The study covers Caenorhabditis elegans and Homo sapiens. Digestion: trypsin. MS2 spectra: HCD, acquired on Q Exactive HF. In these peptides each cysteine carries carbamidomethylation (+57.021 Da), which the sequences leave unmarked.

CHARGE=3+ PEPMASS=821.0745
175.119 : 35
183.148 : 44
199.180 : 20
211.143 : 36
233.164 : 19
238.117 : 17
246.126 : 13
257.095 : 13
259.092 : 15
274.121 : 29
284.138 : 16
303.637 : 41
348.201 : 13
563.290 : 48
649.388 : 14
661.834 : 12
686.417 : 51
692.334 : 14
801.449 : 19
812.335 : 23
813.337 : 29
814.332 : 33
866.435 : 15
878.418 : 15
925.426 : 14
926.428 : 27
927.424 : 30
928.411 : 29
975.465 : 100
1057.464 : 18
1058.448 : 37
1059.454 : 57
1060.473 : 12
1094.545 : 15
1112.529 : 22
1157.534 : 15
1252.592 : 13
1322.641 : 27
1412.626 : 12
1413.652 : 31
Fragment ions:
y1 +R	175.12
y5	563.29
y6 +E	692.33
y7 +W	878.42
y8 +P	975.47
y9 +H	1112.53
y11 +PI	1322.64
y11(2+)	661.83
y15(2+)	925.43
y18(2+) +PLK	1094.55
b2 +LC	274.12
a2	246.13
int PIH	348.20
Shortlist:
1. LCPLKDEPWPIHPWEPGSFR | fairly high, 90%
PTMs: only the fixed ones
Monoisotopic mass: 2460.2049 Da
Mass error: -1.3 ppm
Explained intensity: 34%
Backbone bonds with an ion: 9 of 19
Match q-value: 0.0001
Protein match: Large ribosomal subunit protein uL3m (MRPL3, P09001)
Location: 77-96
Species: Homo sapiens
Precursor neutral mass: 2460.202 Da
Order not shown by the fragments: L1-C2, P3-K5, D6-W9, P10-I11, P16-F19